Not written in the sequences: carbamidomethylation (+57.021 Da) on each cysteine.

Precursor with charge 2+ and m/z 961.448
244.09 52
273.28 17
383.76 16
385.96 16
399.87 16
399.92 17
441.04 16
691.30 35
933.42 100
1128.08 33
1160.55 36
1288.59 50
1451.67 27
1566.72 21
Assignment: NELNYQNIEIQSEDGR
Match confidence: 90%
Other candidates: -
Modified residues: none
Bonds covered: 5 of 15
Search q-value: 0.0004
Protein: Uncharacterized protein (Fjoh_3728, A5FDH7)
Taxon: Flavobacterium johnsoniae
Observed mass: 1920.881 Da
Residues the ladder does not order: N1-E2, L3-N4, Y5-Q6, N7-I8, E9-I10, Q11-R16
What each peak is: 244.09 b(2) | 691.30 y(6) | 933.42 y(8) | 1160.55 y(10) | 1451.67 y(12)

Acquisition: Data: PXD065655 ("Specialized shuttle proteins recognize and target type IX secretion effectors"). Taxonomy: Flavobacterium johnsoniae. Cleavage enzyme: trypsin. Instrument of acquisition: Q Exactive Plus. Peaks come from MaxQuant's processed lists, in which most multiply charged fragments are given as 1+.